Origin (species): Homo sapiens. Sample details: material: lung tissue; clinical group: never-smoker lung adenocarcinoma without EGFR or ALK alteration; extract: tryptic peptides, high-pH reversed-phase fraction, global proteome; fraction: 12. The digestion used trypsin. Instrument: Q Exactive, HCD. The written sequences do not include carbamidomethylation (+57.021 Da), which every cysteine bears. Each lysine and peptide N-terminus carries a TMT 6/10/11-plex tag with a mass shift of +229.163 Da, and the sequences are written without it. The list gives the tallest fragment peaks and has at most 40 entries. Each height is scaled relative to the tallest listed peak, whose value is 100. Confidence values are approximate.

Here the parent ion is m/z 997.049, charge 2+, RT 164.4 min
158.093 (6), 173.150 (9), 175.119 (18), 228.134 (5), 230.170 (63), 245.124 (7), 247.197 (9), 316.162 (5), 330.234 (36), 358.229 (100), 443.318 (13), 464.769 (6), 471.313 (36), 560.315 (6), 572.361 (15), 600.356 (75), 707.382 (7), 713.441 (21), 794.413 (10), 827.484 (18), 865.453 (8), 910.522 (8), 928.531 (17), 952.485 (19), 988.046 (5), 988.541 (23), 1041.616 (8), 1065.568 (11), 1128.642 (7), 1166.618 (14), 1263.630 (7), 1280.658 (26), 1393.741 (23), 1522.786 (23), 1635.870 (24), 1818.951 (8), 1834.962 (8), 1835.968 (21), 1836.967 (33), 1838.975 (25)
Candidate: QIEINTISASFGGLASR (prob. 99%)
Mods: only the fixed ones
Formula: C84[13C]4H146N23[15N]O28
Theoretical neutral mass: 1992.0843 Da
Intensity explained: 85%
Bonds covered: 12 of 16
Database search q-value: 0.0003
Source protein: Glutathione synthetase (GSS, P48637)
Residues: 142-158
Protein's organism: Homo sapiens
What each peak is:
y1-NH3 158.093
y1 175.119
internal IN 228.134
intact tag 230.170
y2-NH3 245.124
y3-NH3 316.162
a1 330.234
b1 358.229
a2 443.318
b2 471.313
y6 560.315
a3 572.361
b3 600.356
y7 707.382
b4 713.441
y8 794.413
b5 827.484
y9 865.453
b6-H2O 910.522
b6 928.531
y10 952.485
precursor-H2O(2+) 988.046
precursor-NH3(2+) 988.541
b7 1041.616
y11 1065.568
b8 1128.642
y12 1166.618
y13-NH3 1263.630
y13 1280.658
y14 1393.741
y15 1522.786
y16 1635.870